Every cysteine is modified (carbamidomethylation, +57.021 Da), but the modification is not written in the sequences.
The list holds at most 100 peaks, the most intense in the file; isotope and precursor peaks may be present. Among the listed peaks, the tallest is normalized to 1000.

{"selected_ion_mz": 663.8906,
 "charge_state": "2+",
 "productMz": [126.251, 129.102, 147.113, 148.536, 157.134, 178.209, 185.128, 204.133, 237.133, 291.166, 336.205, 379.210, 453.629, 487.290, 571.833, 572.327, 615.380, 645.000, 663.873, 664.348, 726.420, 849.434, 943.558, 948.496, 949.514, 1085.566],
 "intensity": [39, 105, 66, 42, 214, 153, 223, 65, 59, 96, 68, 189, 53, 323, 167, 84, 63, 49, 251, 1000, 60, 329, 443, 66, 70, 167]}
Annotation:
* 147.11 = y1 +K
* 204.13 = y2 +G
* 291.17 = y3 +S
* 487.29 = y5 +PV
* 615.38 = y6 +K
* 943.56 = y9 +SLQ
* 571.83 = y11²⁺ +AQ
* 185.13 = b2 +AL
* 129.10 = y1-H2O
* 726.42 = y7-NH3
* 157.13 = a2
First choice: ALAQSLQKPVSGK - 99%
Modifications: none
Theoretical neutral mass: 1325.7667 Da
Precursor neutral mass: 1325.767 Da

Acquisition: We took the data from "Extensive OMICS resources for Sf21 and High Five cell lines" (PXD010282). Organisms in this study: Spodoptera frugiperda and Trichoplusia ni. Experimental condition: strain: High Five; material: cells; extract: tryptic peptides, high pH reversed-phase prefractionated; method: MaxQuant Andromeda peak list, HCD FTMS. Digested with trypsin. Note that fragments of known charge are reported as if singly charged.